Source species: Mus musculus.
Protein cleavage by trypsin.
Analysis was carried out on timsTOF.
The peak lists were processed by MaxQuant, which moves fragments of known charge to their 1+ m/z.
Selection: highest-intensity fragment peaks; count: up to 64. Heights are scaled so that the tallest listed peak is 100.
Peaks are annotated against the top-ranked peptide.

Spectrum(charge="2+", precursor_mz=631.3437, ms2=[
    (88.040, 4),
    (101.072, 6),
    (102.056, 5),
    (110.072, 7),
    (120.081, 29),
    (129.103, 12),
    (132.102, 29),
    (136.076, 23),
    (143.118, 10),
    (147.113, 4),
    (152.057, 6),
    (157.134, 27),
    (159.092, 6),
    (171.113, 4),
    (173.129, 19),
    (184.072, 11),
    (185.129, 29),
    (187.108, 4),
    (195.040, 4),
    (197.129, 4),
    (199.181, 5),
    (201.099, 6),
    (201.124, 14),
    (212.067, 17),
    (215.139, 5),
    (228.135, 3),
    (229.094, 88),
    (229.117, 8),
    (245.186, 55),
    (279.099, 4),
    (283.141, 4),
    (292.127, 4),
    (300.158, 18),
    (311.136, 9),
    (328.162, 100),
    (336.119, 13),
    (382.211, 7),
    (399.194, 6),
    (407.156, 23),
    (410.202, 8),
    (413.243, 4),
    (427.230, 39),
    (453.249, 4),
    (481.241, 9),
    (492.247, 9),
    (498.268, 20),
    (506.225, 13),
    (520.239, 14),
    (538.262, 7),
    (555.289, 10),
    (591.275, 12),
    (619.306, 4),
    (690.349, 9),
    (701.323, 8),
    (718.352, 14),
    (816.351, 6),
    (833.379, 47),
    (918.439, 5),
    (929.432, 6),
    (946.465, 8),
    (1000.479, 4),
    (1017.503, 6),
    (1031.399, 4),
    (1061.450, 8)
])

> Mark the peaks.
ion	m/z
y1	132.102
y2	245.186
b2	229.094
b3	328.162
b4	427.230
b5	498.268
b6	555.289
b7	718.352
b8	833.379
b9	946.465
b10	1017.503
b2-NH3	212.067
b3-NH3	311.136
b4-NH3	410.202
b5-NH3	481.241
b6-NH3	538.262
b7-NH3	701.323
b8-NH3	816.351
b9-NH3	929.432
b10-NH3	1000.479
a2	201.099
int. VA-CO	143.118
int. IA-CO	157.134
int. VA	171.113
int. IA	185.129
int. DI-CO	201.124
int. VAG	228.135
int. DI	229.117
int. YD	279.099
int. DIA	300.158
int. GYD	336.119
int. AGYD	407.156
int. DIAL	413.243
imm D	88.040
imm Y	136.076

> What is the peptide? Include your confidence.
NNVVAGYDIALL [very strong]